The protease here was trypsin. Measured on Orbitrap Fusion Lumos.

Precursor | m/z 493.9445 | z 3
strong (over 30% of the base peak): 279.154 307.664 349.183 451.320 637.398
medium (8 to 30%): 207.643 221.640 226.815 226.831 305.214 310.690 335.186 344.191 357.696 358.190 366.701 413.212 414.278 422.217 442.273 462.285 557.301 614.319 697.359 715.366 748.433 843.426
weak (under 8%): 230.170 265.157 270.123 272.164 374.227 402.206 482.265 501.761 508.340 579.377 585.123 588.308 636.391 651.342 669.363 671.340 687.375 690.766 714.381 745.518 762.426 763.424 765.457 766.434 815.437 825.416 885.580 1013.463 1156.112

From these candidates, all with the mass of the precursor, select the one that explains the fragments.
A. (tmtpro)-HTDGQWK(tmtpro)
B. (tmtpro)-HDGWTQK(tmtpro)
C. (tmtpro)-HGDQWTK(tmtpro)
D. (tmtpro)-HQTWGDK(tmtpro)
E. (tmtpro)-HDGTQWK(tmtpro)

Best fit: E
Number of matched b and y ions: 10 for A, 8 for B, 5 for C, 3 for D and 13 for E.

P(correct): 99%
Ions assigned:
ion	m/z
b1^2	221.640
b2^2	279.154
cleaved tag	305.214
b3^2	307.664
y2-NH3^2	310.690
b4-H2O^2	349.183
b4^2	358.190
b5-H2O^2	413.212
a1	414.278
b5^2	422.217
b1	442.273
y1	451.320
b2	557.301
b3	614.319
y2	637.398
a4	687.375
b4-H2O	697.359
b4	715.366
y3-NH3	748.433
y3	765.457
a5	815.437
b5-H2O	825.416
b5	843.426